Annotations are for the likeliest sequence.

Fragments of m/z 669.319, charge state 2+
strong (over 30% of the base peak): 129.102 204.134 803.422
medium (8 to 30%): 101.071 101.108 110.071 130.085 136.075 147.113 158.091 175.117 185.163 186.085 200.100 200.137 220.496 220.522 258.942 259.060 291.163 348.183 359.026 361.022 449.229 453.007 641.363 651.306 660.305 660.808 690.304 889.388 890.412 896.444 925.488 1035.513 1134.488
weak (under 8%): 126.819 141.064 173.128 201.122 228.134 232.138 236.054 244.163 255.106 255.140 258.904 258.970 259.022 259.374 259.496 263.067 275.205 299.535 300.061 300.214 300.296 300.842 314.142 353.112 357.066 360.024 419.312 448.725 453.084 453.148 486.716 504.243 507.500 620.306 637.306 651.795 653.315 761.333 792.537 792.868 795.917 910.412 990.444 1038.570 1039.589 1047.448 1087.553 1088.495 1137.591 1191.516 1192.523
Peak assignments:
129.102 → y1-H2O
204.134 → y2
660.808 → parent-NH3++
147.113 → y1
889.388 → b8
660.305 → parent-H2O++
291.163 → y3
130.085 → y1-NH3
449.229 → y5
348.183 → y4
1134.488 → b11
101.108 → imm(K)
690.304 → b6
101.071 → imm(Q)
1047.448 → b10
761.333 → b7
1192.523 → b12 iso1
486.716 → b9-H2O++
1191.516 → b12
990.444 → b9
255.106 → b2-NH3
Best match: RDLMACAQTGSGK, very high
Elemental formula: C52H92N18O19S2
Theoretical neutral mass: 1336.6228 Da
Explained intensity: 41%
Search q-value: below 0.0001

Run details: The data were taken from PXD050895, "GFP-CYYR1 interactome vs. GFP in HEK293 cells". organism=Homo sapiens. Experimental condition: strain: HEK293; material: cell lysate; extract: GFP-Trap affinity pull-down. The proteins had been digested by trypsin. MS instrument: Q Exactive HF-X | fragmentation: HCD.